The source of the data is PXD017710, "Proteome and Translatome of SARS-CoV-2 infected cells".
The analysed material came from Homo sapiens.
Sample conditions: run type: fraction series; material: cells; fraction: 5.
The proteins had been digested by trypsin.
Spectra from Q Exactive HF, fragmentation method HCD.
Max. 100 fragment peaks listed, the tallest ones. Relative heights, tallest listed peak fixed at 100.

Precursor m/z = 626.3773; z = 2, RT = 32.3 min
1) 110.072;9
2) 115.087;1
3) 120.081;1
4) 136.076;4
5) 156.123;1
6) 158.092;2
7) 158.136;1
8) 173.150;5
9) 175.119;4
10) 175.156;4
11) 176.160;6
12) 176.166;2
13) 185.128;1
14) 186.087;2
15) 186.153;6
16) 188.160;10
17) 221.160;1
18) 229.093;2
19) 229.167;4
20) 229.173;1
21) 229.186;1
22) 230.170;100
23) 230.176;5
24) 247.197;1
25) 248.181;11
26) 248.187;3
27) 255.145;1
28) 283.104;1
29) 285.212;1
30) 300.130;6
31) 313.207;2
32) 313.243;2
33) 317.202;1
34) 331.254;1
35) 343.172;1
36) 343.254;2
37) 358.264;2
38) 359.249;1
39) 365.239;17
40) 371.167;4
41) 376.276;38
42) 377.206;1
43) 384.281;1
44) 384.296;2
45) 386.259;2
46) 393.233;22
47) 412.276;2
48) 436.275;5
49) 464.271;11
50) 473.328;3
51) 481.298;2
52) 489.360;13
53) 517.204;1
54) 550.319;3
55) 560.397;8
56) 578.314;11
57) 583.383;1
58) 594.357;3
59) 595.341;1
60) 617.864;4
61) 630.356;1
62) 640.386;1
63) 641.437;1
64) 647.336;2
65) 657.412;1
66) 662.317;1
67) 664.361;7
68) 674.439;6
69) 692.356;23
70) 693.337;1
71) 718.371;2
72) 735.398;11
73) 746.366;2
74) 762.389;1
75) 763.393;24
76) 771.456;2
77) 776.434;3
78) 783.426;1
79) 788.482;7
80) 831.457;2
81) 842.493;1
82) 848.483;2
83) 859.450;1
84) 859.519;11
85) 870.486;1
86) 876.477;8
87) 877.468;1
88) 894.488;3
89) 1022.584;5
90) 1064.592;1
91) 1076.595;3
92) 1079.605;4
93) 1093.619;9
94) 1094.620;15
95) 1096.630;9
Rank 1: [TMT6plex]-YANNAIK[TMT6plex]
P(correct): 0.99
Other possibilities: nothing close
PTMs: a TMT 6/10/11-plex tag on the N-terminus and a TMT 6/10/11-plex tag on K7; Bond coverage: 6 of 6; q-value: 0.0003; Species: Homo sapiens; Neutral mass: 1250.740 Da
Identified fragments:
- y1, 376.276
- y2, 489.360
- y3, 560.397
- y4, 674.439
- y5, 788.482
- y6, 859.519
- b1, 393.233
- b2, 464.271
- b3, 578.314
- b4, 692.356
- b5, 763.393
- b6, 876.477
- y1-H2O, 358.264
- y1-NH3, 359.249
- y4-NH3, 657.412
- y5-NH3, 771.456
- y6-NH3, 842.493
- b5-NH3, 746.366
- b6-NH3, 859.450
- a1, 365.239
- a2, 436.275
- a3, 550.319
- a4, 664.361
- a5, 735.398
- a6, 848.483
- prec-NH3(2+), 617.864
- internal AN-CO, 158.092
- internal AI, 185.128
- internal AN, 186.087
- internal NN, 229.093
- internal ANN, 300.130
- internal ANNA, 371.167
- immonium Y, 136.076
- cleaved tag, 230.170